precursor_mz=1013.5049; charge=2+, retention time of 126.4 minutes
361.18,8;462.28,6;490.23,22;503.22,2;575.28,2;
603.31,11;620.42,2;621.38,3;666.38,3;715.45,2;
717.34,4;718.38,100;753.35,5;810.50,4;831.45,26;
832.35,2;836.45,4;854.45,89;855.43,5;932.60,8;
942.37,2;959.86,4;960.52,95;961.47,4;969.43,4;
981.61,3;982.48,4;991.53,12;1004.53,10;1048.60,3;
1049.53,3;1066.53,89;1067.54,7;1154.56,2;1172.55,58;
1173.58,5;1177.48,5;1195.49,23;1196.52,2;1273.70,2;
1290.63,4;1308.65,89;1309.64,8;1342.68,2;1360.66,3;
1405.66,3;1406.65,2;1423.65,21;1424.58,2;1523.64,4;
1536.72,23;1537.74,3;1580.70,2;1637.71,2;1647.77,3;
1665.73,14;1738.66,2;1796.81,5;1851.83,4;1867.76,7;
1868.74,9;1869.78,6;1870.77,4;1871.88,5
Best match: (+229.16)-MELDLEPDTSYGGTLR
Posterior probability: 99%
PTMs: a TMT 6/10/11-plex tag on the N-terminus | Elemental formula: C84[13C]4H141N20[15N]O31S | Monoisotopic mass: 2024.9928 Da | Error: +1.2 ppm | Share of listed intensity explained: 91% | Backbone bonds with an ion: 15 of 15 | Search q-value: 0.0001 | Protein: PABIR family member 2 (PABIR2, Q7Z309) | Precursor neutral mass: 2024.995 Da | Residues the ladder does not order: none
Peaks accounted for: b4 718.38; b6 960.52; y10 1066.53; y8 854.45; y12 1308.65; b8 1172.55; b5 831.45; y11 1195.49; y14 1536.72; b2 490.23; y13 1423.65; y15 1665.73; b3 603.31; precursor-H2O²⁺ 1004.53; a6 932.60; y12 M+1 1309.64; b1 361.18; y10 M+1 1067.54; a2 462.28; y8 M+1 855.43; y11-H2O 1177.48; y7 753.35; b8 M+1 1173.58; b11 1523.64; b6 M+1 961.47; y12-H2O 1290.63; b15 1851.83; y8-H2O 836.45; y9 969.43; y10-H2O 1048.60; y6 666.38; y15-H2O 1647.77; y14 M+1 1537.74; y13-H2O 1405.66; b10 1360.66; b12 1580.70; a3 575.28; b5 M+1 832.35; b13 1637.71; y11 M+1 1196.52; b8-H2O 1154.56; y13 M+1 1424.58; b9 1273.70; b14 1738.66; b6-H2O 942.37; b10-H2O 1342.68; y5 503.22

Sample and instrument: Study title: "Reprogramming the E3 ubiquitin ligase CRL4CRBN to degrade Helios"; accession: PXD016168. The biological source of the sample is Homo sapiens. Sample details: run type: fraction series; strain: Jurkat; material: cells; health: T-cell acute lymphoblastic leukemia cell line; time: 4 hours; tmt channels: vehicle (DMSO) x3, ALV1 1 µM, ALV2 1 µM; fraction: 3. Cleaved with trypsin. Instrument and fragmentation method: Orbitrap Fusion Lumos, CID. Fragments were measured at unit resolution, so match them within 0.5 m/z.